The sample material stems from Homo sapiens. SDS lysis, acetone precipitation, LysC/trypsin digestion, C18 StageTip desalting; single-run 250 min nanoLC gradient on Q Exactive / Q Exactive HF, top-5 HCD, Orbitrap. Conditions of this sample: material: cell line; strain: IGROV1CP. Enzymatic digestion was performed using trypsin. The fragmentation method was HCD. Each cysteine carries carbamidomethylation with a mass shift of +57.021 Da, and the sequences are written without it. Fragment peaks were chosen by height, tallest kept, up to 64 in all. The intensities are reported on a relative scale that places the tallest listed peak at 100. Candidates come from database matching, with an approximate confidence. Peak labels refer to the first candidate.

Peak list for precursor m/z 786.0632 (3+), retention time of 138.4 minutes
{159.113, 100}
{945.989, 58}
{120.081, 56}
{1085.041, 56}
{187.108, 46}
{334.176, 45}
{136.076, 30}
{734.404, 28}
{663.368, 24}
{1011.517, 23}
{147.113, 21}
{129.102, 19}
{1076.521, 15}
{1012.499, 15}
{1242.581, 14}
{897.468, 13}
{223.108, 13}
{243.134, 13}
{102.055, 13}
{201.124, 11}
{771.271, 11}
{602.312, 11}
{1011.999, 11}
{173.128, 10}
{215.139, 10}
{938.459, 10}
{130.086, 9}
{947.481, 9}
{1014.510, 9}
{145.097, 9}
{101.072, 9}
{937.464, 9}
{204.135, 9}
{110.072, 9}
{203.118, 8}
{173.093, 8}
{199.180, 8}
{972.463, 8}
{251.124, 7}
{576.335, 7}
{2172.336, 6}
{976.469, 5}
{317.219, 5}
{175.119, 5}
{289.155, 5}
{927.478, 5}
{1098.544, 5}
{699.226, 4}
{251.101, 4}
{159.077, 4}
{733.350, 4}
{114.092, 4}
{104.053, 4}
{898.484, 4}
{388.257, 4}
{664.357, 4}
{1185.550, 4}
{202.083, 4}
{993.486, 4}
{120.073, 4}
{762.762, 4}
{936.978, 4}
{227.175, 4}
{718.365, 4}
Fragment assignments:
101.072  immonium Q
104.053  immonium M
120.081  immonium F
129.102  y1-H2O
130.086  y1-NH3
136.076  immonium Y
147.113  y1
159.077  int AS
159.113  y3 2+
187.108  b2
202.083  int SN
317.219  y3
334.176  b3
388.257  y4
576.335  y6
663.368  y7
718.365  b6
734.404  y8
897.468  y9
936.978  y19-H2O 2+
937.464  y19-NH3 2+
945.989  y19 2+
1011.517  y10
1014.510  b9
1076.521  y21-NH3 2+
1085.041  y21 2+
1098.544  y11
Best match: SVFMPRPQAVGSSNYASTSAGLK as its M+1 isotope 90%
Elemental formula: C102H163N29O33S; Monoisotopic mass: 2354.1689 Da; Explained intensity: 68%; Cleavages seen: 14 of 22; Order taken from the database: S1-V2, P5-R6, P7-A9, V10-S12, T18-S19, G21-L22